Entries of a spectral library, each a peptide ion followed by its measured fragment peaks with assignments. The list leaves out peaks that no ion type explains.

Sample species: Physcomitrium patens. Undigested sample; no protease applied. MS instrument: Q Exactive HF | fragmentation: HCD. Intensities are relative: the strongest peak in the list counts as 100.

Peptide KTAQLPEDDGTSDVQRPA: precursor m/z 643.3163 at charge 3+
187.108	40	y2
200.103	6	int(AQ)
203.066	8	int(SD)
227.103	13	int(PE)
313.187	7	int(AQL)
342.129	12	int(PED)
343.209	34	y3
386.702	10	y7 2+
412.220	7	b4-NH3
429.244	6	b4
456.731	9	y9-H2O 2+
457.158	16	int(PEDD)
471.268	74	y4
514.177	6	int(PEDDG)
514.334	11	a5
524.320	10	b5-H2O
525.305	14	b5-NH3
542.331	83	b5
570.337	57	y5
578.779	14	b11 2+
613.290	9	b12-H2O 2+
637.314	23	precursor-H2O 3+
684.806	29	y13-H2O 2+
685.365	66	y6
693.811	28	y13 2+
768.427	13	b7
772.396	100	y7
871.422	24	b16 2+
873.445	14	y8
883.453	14	b8
912.457	7	y9-H2O
930.467	15	y9
998.479	13	b9
1027.485	7	y10-H2O
1055.501	27	b10
1138.541	9	b11-H2O
1142.507	7	y11-H2O
1156.549	12	b11
1358.617	10	b13
1368.602	8	y13-H2O
Estimated probability: 0.99

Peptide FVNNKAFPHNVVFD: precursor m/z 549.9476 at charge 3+
214.119	4	int(VN)
219.149	31	a2
247.144	15	b2
281.114	54	y2
349.163	4	int(PHN)
448.231	9	int(PHNV)
528.276	16	b9 2+
547.300	14	int(PHNVV)
576.784	7	b10-NH3 2+
585.297	100	b10 2+
626.318	7	b11-NH3 2+
634.831	99	b11 2+
674.363	6	b6
675.853	5	b12-NH3 2+
684.365	45	b12 2+
694.366	6	int(PHNVVF)
821.431	19	b7
1055.540	5	b9
Estimated probability: 0.99

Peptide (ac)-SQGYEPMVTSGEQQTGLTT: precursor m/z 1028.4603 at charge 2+
186.087	3	int(QG)
203.103	6	y2-H2O
215.139	3	int(LT)
221.092	5	int(GY)
221.113	11	y2
240.098	22	b2-H2O
258.109	11	b2
272.161	4	int(TGL)
293.113	7	int(YE)
297.120	7	b3-H2O
315.130	100	b3
328.169	6	int(PMV)
350.135	6	int(GYE)
373.208	6	y4-H2O
429.216	7	int(PMVT)
450.199	16	a4
460.183	7	b4-H2O
461.168	3	b4-NH3
478.194	50	b4
492.267	3	y5
589.226	7	b5-H2O
590.212	3	b5-NH3
607.237	20	b5
704.290	3	b6
835.330	4	b7
1003.470	4	y10-H2O
1104.511	4	y11-H2O
1122.524	4	y11
1431.676	6	y14-H2O
1432.668	6	y14-NH3
1449.686	31	y14
1578.722	3	y15
Estimated probability: 0.99